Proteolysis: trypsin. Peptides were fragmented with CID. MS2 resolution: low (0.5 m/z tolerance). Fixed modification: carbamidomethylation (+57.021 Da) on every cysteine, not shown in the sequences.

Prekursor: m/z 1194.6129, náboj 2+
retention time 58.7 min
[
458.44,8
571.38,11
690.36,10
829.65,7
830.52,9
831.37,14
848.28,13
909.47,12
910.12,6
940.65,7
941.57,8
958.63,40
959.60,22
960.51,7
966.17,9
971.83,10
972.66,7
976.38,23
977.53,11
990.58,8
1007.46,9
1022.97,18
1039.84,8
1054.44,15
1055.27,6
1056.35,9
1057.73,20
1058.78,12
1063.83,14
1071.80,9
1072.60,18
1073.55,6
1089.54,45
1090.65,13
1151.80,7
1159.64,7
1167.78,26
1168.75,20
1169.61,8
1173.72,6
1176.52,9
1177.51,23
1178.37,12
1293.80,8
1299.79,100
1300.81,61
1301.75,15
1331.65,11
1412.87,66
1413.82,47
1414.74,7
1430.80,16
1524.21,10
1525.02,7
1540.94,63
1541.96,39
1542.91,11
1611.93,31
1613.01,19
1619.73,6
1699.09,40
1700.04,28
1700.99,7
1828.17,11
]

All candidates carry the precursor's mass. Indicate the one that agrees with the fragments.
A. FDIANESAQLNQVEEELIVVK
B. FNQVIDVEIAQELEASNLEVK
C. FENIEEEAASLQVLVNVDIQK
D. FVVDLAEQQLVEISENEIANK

The answer is FDIANESAQLNQVEEELIVVK, option A.

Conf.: 0.99
Peak assignments: 458.44 y4; 571.38 y5; 690.36 b6; 829.65 y7; 830.52 b8-H2O; 831.37 b8-NH3; 940.65 y8-H2O; 941.57 y8-NH3; 958.63 y8; 959.60 y8 isotope; 971.83 y17^2; 976.38 b9; 977.53 b9 isotope; 1057.73 y9; 1058.78 y9 isotope; 1063.83 y19^2; 1072.60 b10-NH3; 1073.55 b10-NH3 isotope; 1089.54 b10; 1090.65 b10 isotope; 1167.78 y10-H2O; 1299.79 y11; 1300.81 y11 isotope; 1331.65 b12; 1412.87 y12; 1413.82 y12 isotope; 1430.80 b13; 1540.94 y13; 1541.96 y13 isotope; 1611.93 y14; 1613.01 y14 isotope; 1699.09 y15; 1700.04 y15 isotope; 1828.17 y16